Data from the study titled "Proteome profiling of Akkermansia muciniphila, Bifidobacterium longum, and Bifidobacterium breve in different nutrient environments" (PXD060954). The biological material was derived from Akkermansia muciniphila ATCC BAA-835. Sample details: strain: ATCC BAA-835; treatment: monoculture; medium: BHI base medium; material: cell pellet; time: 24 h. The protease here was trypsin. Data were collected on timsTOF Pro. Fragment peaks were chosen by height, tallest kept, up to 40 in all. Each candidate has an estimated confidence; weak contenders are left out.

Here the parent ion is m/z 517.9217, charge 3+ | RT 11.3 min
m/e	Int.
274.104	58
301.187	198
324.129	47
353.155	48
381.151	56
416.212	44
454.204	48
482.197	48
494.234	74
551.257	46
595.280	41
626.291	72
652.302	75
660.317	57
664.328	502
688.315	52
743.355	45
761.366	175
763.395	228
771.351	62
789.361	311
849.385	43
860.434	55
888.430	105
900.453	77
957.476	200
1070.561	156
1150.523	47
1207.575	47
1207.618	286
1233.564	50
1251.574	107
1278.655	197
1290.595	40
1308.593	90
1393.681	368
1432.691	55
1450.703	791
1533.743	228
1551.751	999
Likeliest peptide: TGDAHLGHVFTDGPK (confidence 0.99)
Chemical formula: C68H102N20O22 | Calculated mass: 1550.7478 Da | Precursor error: -2.9 ppm | Intensity explained: 89% | Observed mass: 1550.743 Da | Order not fixed by the main ion series: F10-T11, P14-K15
Assigned peaks: 274.104 b3, 301.187 y3, 324.129 int. DAH, 381.151 int. GDAH, 416.212 y4, 454.204 a5, 482.197 b5, 595.280 b6, 626.291 b12^2, 652.302 b7, 664.328 y6, 761.366 a8, 763.395 y7, 771.351 b8-18, 789.361 b8, 860.434 a9, 888.430 b9, 900.453 y8, 957.476 y9, 1070.561 y10, 1207.618 y11, 1233.564 b12-18, 1251.574 b12, 1278.655 y12, 1290.595 b13-18, 1308.593 b13, 1393.681 y13, 1432.691 y14-18, 1450.703 y14, 1551.751 prec